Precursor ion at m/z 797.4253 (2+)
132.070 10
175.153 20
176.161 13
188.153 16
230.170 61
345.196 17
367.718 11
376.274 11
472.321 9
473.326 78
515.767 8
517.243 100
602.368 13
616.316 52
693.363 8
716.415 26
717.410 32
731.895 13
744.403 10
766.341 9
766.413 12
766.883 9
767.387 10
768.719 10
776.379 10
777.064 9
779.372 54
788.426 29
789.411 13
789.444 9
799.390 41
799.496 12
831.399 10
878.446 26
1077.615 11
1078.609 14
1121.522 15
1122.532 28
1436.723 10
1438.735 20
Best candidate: (tmt)-DGDVYVNEPK(tmt) [99%]
Matched intensity: 58%
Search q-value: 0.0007
Residues whose order the peaks leave open: G2-D3
Fragment ions: 230.17 is tag ion, 345.20 is b1, 376.27 is y1, 473.33 is y2, 517.24 is b3, 602.37 is y3, 616.32 is b4, 716.42 is y4, 779.37 is b5, 788.43 is precursor-H2O++, 878.45 is b6, 1077.62 is y7, 1078.61 is y7 M+1, 1121.52 is b8

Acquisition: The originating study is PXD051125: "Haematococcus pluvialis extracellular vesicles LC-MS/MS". Cleavage enzyme: trypsin.